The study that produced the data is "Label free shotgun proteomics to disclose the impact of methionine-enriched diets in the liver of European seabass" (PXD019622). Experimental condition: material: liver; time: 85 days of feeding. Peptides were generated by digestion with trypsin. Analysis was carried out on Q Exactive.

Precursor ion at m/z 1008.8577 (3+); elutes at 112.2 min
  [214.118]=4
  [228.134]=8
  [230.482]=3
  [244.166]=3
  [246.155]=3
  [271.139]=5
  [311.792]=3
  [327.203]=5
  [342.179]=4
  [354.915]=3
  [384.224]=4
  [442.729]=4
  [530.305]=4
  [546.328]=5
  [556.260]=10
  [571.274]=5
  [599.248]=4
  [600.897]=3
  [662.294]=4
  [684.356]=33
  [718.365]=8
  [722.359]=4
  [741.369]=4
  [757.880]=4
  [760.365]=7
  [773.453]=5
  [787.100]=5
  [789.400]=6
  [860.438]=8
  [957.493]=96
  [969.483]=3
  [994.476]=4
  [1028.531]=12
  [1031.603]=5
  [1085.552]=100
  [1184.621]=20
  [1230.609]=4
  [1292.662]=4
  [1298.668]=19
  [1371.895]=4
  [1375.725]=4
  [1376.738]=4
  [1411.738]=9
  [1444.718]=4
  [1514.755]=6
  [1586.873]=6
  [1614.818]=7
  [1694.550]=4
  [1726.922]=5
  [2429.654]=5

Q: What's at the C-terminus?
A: Residue: arginine (R).

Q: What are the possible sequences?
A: KPESELPTSNFNVAVLNVGAPAAGMNAAVR
Confidence: 99%

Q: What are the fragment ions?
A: y5 = 530.305 | y7 = 718.365 | y8 = 789.400 | y9 = 860.438 | y10 = 957.493 | y11 = 1028.531 | y12 = 1085.552 | y13 = 1184.621 | y14 = 1298.668 | y15 = 1411.738 | b5 = 571.274 | b6 = 684.356 | b9 = 969.483 | b11 = 1230.609 | b13++ = 722.359 | b14 = 1514.755 | b14++ = 757.880 | b16 = 1726.922 | a3 = 327.203 | internal-NV = 214.118 | internal-LN = 228.134 | internal-NVG = 271.139 | internal-NVGA = 342.179 | internal-NVAV = 384.224 | internal-PESEL = 556.260

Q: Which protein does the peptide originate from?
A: ATP-dependent 6-phosphofructokinase (A0A8C4GVZ2), residues 427 to 456; the same sequence is also encoded elsewhere (other genes: 8).

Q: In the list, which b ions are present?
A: b5, b6, b9, b11, b13, b14 and b16.

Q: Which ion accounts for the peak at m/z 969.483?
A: The ion b9 gives the peak at m/z 969.483; it corresponds to the first 9 residues (KPESELPTS), charge 1+.

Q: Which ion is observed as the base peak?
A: The peak at m/z 1085.552 comes from y12, that is, the last 12 residues (GAPAAGMNAAVR), charge 1+.